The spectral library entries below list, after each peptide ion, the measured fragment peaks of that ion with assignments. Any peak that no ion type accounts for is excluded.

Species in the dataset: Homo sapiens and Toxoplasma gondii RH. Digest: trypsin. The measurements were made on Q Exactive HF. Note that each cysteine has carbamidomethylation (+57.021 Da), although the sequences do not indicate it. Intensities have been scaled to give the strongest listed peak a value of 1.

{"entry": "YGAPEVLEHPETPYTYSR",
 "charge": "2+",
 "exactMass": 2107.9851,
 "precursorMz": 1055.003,
 "peakList": [[227.103, 0.02, "internal PE"], [326.172, 0.03, "internal PEV"], [439.256, 0.01, "internal PEVL"], [518.223, 0.01, "b5+"], [568.299, 0.03, "internal PEVLE"], [589.300, 0.02, "a6+"], [617.292, 0.02, "b6+"], [625.796, 0.02, "y10++"], [705.358, 0.04, "internal PEVLEH"], [730.381, 0.01, "b7+"], [746.858, 0.01, "y12++"], [769.357, 0.01, "y6-NH3+"], [786.379, 0.09, "y6+"], [796.392, 0.03, "y13++"], [831.425, 0.01, "a8+"], [859.424, 0.02, "b8+"], [887.427, 0.10, "y7+"], [909.440, 0.13, "y15++"], [944.962, 0.03, "y16++"], [968.483, 0.06, "a9+"], [973.467, 0.01, "y17++"], [996.480, 0.11, "b9+"], [1016.471, 0.04, "y8+"], [1045.997, 0.02, "parent-H2O++"], [1113.523, 1.00, "y9+"], [1222.576, 0.02, "b11+"], [1232.560, 0.04, "y10-H2O+"], [1250.584, 0.40, "y10+"], [1361.615, 0.05, "y11-H2O+"], [1379.626, 0.25, "y11+"], [1492.705, 0.27, "y12+"], [1591.791, 0.06, "y13+"]]}
Estimated confidence: 0.99

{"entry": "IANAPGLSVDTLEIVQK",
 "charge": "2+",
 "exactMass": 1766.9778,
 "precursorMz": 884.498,
 "peakList": [[158.092, 0.01, "internal AN-CO"], [185.129, 0.03, "b2+"], [186.088, 0.02, "internal AN"], [258.145, 0.02, "y2-NH3+"], [268.166, 0.03, "internal PGL"], [299.172, 0.14, "b3+"], [342.212, 0.02, "a4+"], [355.198, 0.02, "internal PGLS"], [370.209, 0.03, "b4+"], [374.241, 0.05, "y3+"], [487.322, 0.04, "y4+"], [569.293, 0.05, "internal PGLSVD"], [616.365, 0.06, "y5+"], [699.898, 0.13, "y13++"], [830.497, 0.10, "y7+"], [945.526, 0.20, "y8+"], [1044.593, 0.06, "y9+"], [1131.631, 0.43, "y10+"], [1301.729, 0.22, "y12+"], [1398.785, 1.00, "y13+"]]}
Estimated confidence: 0.99

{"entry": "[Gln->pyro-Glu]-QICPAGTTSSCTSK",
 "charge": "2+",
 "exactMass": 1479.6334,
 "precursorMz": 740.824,
 "peakList": [[129.103, 0.03, "y1-H2O+"], [133.043, 0.06, "imm C(cam)"], [226.119, 0.04, "internal PAG"], [329.128, 0.03, "internal CPA"], [335.193, 0.03, "y3+"], [385.155, 0.24, "b3+"], [482.206, 0.06, "b4+"], [495.224, 0.06, "y4+"], [539.748, 0.08, "y11-H2O++"], [548.752, 0.12, "y11++"], [553.249, 0.04, "b5+"], [582.255, 0.10, "y5+"], [619.762, 0.06, "y12-H2O++"], [628.762, 0.03, "y12++"], [669.289, 0.22, "y6+"], [752.328, 0.04, "y7-H2O+"], [770.335, 0.32, "y7+"], [871.385, 0.23, "y8+"], [910.392, 0.19, "y9-H2O+"], [928.406, 0.88, "y9+"], [981.435, 0.14, "y10-H2O+"], [999.442, 0.44, "y10+"], [1078.487, 0.30, "y11-H2O+"], [1096.496, 1.00, "y11+"]]}
Estimated confidence: 0.99

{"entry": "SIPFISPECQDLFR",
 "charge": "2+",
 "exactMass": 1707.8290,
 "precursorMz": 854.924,
 "peakList": [[120.081, 0.03, "imm F"], [173.129, 0.01, "a2+"], [175.120, 0.02, "y1+"], [201.124, 0.01, "b2+"], [217.134, 0.06, "internal PF-CO"], [245.129, 0.09, "internal PF"], [358.214, 0.03, "internal IPF"], [427.236, 0.03, "b4-H2O+"], [435.273, 0.03, "y3+"], [445.249, 0.04, "b4+"], [532.752, 0.04, "y8++"], [630.222, 0.01, "internal PECQD"], [678.359, 0.01, "y5+"], [838.397, 0.08, "y6+"], [967.434, 0.07, "y7+"], [1064.485, 0.89, "y8+"], [1133.505, 0.09, "y9-H2O+"], [1151.517, 1.00, "y9+"], [1256.574, 0.16, "b11-H2O+"], [1264.601, 0.52, "y10+"], [1411.670, 0.15, "y11+"], [1508.718, 0.22, "y12+"]]}
Estimated confidence: 0.99

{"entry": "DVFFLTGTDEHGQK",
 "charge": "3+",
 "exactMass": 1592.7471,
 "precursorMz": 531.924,
 "peakList": [[120.081, 0.19, "imm F"], [129.103, 0.07, "y1-H2O+"], [147.113, 0.07, "y1+"], [187.108, 0.22, "a2+"], [469.252, 0.11, "y4+"], [486.724, 0.06, "y9++"], [598.297, 0.09, "y5+"], [713.315, 0.19, "y6+"], [871.391, 0.61, "y8+"], [972.436, 1.00, "y9+"], [1085.518, 0.42, "y10+"]]}
Estimated confidence: 0.99